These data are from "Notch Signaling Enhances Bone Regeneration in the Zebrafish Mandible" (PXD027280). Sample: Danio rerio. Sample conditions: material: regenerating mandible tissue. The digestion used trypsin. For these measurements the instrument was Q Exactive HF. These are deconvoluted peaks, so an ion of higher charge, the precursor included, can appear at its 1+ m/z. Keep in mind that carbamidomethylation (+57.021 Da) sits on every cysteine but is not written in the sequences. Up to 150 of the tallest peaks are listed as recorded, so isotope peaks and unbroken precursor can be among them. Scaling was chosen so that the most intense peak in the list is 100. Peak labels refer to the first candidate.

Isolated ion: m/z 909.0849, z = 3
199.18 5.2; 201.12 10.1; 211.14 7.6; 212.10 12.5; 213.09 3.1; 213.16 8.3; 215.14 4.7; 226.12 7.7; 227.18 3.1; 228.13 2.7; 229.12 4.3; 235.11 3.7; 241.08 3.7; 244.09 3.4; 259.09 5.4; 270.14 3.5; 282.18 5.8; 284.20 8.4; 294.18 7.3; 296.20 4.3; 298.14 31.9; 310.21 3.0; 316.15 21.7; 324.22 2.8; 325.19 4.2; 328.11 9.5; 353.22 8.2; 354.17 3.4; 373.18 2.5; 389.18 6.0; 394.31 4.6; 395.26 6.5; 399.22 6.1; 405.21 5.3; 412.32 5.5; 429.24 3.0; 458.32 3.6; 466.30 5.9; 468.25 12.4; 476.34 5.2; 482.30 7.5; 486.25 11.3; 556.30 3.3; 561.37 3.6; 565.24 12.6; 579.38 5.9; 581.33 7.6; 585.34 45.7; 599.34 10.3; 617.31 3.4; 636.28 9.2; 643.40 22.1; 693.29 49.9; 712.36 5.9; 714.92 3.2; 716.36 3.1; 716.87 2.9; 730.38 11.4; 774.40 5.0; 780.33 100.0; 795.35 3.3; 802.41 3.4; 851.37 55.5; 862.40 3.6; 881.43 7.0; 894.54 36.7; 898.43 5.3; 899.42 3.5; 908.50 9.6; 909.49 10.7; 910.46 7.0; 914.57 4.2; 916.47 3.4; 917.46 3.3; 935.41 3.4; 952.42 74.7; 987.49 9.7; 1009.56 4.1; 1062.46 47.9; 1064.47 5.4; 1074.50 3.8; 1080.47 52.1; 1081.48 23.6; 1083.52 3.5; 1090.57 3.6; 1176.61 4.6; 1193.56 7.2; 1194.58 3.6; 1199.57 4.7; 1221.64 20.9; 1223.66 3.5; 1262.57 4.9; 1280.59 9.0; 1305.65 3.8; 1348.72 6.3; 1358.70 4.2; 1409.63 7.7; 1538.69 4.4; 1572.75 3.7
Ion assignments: 405.21: y3, 565.24: y4, 636.28: y5, 693.29: y6, 780.33: y7, 851.37: y8, 952.42: y9, 1080.47: y10, 1193.56: y11, 1280.59: y12, 1409.63: y13, 1538.69: y14, 316.15: b3, 429.24: b4, 486.25: b5, 599.34: b6, 730.38: b7, 916.47: b8, 987.49: b9, 935.41: y9-NH3, 1062.46: y10-H2O, 1262.57: y12-H2O, 298.14: b3-H2O, 468.25: b5-H2O, 581.33: b6-H2O, 712.36: b7-H2O, 898.43: b8-H2O, 199.18: int IL-CO, 201.12: int SI, 227.18: int IL, 241.08: int EE-H2O, 259.09: int EE, 284.20: int ILG
What it could be:
1. DSILGLMWAAEEESLQTASGACTER, toss-up
2. DSILGLMWAAEEESIQTASGACTER, toss-up
These differ only by I and L, which have the same mass.